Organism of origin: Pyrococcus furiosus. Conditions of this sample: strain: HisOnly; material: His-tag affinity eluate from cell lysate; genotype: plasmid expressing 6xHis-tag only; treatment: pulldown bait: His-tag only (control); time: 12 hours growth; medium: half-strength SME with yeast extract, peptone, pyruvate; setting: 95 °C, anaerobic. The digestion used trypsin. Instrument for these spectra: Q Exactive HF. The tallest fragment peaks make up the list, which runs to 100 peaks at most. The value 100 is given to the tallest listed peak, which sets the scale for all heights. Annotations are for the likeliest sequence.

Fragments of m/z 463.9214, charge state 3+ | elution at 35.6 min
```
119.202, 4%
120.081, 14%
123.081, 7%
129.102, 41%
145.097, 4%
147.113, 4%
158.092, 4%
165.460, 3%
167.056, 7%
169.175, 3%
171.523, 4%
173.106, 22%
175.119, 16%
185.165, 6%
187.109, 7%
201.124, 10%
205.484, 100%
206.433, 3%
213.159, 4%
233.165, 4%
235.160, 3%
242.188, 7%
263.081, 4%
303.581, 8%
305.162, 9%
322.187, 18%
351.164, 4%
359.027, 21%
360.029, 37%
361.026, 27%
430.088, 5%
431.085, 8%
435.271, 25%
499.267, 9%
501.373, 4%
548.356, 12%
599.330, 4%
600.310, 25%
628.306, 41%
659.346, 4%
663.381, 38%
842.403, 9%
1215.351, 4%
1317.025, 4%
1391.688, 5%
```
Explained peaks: y1 (175.119), y2 (322.187), y3 (435.271), y4 (548.356), y5 (663.381), b4 (499.267), b5 (628.306), b7 (842.403), y1-NH3 (158.092), y2-NH3 (305.162), b2-NH3²⁺ (120.081), a5 (600.310)
Sequences that fit:
  VRENEVDILFR | very strong, 99%
Modifications: none | Molecular formula: C61H100N18O19 | Calculated monoisotopic mass: 1388.7412 Da | Precursor mass error: +0.8 ppm | Explained intensity: 36% | Cleavages seen: 7 of 10 | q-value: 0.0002 | Protein: Uncharacterized lipoprotein PF1695 (PF1695, Q8U0A4) | Protein positions: 128-138 | Measured neutral mass: 1388.742 Da | Stretches of unproven order: V1-N4